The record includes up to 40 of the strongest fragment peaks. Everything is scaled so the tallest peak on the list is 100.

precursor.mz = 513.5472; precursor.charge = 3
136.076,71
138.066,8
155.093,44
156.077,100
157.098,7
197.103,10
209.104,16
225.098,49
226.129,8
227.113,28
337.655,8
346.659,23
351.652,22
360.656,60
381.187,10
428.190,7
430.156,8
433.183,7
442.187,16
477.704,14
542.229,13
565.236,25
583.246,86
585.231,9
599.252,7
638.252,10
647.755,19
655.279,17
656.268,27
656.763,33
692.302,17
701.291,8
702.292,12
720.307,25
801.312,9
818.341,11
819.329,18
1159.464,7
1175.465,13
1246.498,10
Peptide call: HSGVSDHYAENDAH [99%]
Theoretical neutral mass: 1537.6182 Da
Matched intensity: 82%
Backbone bonds with an ion: 11 of 13
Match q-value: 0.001
Observed mass: 1537.620 Da
Termini: one end was not made by the enzyme
Order not shown by the fragments: G3-V4, S5-D6
Peak annotations:
136.076,71 <imm(Y)>
138.066,8 <y1-H2O>
155.093,44 <unknown>
156.077,100 <y1>
157.098,7 <int(GV)>
197.103,10 <a2>
209.104,16 <y2-H2O>
225.098,49 <b2>
226.129,8 <unknown>
227.113,28 <y2>
337.655,8 <unknown>
346.659,23 <unknown>
351.652,22 <b7-H2O(2+)>
360.656,60 <b7(2+)>
381.187,10 <b4>
428.190,7 <unknown>
430.156,8 <int(AEND)>
433.183,7 <b8-H2O(2+)>
442.187,16 <b8(2+)>
477.704,14 <b9(2+)>
542.229,13 <b10(2+)>
565.236,25 <b6-H2O>
583.246,86 <b6>
585.231,9 <y5>
599.252,7 <b11(2+)>
638.252,10 <y6-H2O>
647.755,19 <b12-H2O(2+)>
655.279,17 <unknown>
656.268,27 <y6>
656.763,33 <b12(2+)>
692.302,17 <unknown>
701.291,8 <y13(2+)>
702.292,12 <b7-H2O>
720.307,25 <b7>
801.312,9 <y7-H2O>
818.341,11 <unknown>
819.329,18 <y7>
1159.464,7 <unknown>
1175.465,13 <unknown>
1246.498,10 <unknown>

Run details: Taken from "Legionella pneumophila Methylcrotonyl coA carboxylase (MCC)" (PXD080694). Species in the dataset: Legionella pneumophila subsp. pneumophila and Legionella pneumophila subsp. pneumophila str. Philadelphia 1. StrepXT affinity purification, SDS-PAGE, gel band excision, digestion, LC-MS/MS on Orbitrap Exploris 240. Conditions of this sample: strain: Philadelphia 1 (ATCC 33152); extract: StrepXT affinity purification, SDS-PAGE gel band. Digestion was done with trypsin. Instrument | Orbitrap Exploris 240.